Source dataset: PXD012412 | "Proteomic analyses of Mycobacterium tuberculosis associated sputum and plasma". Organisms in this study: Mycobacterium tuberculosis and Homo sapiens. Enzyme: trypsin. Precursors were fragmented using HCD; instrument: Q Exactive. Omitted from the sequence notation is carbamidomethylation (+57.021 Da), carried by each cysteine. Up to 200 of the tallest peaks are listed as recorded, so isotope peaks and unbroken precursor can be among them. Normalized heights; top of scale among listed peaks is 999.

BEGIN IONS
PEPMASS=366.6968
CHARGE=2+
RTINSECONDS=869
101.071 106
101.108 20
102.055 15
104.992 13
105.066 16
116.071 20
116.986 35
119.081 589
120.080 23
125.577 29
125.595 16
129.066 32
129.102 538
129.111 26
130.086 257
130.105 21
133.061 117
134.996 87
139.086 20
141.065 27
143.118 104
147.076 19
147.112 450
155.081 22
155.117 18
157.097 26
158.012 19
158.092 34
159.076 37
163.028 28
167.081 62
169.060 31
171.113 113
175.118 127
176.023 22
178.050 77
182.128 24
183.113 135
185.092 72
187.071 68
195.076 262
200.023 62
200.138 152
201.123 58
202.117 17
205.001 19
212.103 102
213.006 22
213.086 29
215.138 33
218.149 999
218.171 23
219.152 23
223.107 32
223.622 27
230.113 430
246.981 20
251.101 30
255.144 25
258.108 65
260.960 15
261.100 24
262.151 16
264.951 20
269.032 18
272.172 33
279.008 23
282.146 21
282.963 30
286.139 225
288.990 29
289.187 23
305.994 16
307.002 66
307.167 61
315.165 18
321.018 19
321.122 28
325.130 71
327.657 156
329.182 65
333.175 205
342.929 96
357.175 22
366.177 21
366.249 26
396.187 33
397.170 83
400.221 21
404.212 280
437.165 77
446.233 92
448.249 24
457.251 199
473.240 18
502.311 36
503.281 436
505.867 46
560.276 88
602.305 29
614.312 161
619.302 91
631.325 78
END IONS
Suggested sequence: TQVADAK
ID confidence: confident, 99%
Modifications: none | Formula: C30H53N9O12 | Theoretical neutral mass: 731.3814 Da | Mass error: -3.2 ppm | Share of listed intensity explained: 53% | Bond coverage: 5 of 6 | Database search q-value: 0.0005 | Source protein: Inter-alpha-trypsin inhibitor heavy chain H2 (ITIH2, P19823) | Position in protein: 368-374 | Stretches of unproven order: T1-Q2
Marked peaks: 101.071 -> imm. Q; 101.108 -> imm. K; 129.102 -> y(1)-H2O; 130.086 -> y(1)-NH3; 130.105 -> y(1)-H2O+i; 147.112 -> y(1); 200.138 -> y(2)-H2O; 201.123 -> y(2)-NH3; 202.117 -> a(2); 212.103 -> b(2)-H2O; 213.086 -> b(2)-NH3; 218.149 -> y(2); 219.152 -> y(2)+i; 230.113 -> b(2); 258.108 -> int. ADA; 286.139 -> int. VAD; 307.167 -> y(6)-H2O^2; 315.165 -> y(3)-H2O; 329.182 -> b(3); 333.175 -> y(3); 357.175 -> int. VADA; 400.221 -> b(4); 404.212 -> y(4); 503.281 -> y(5); 614.312 -> y(6)-NH3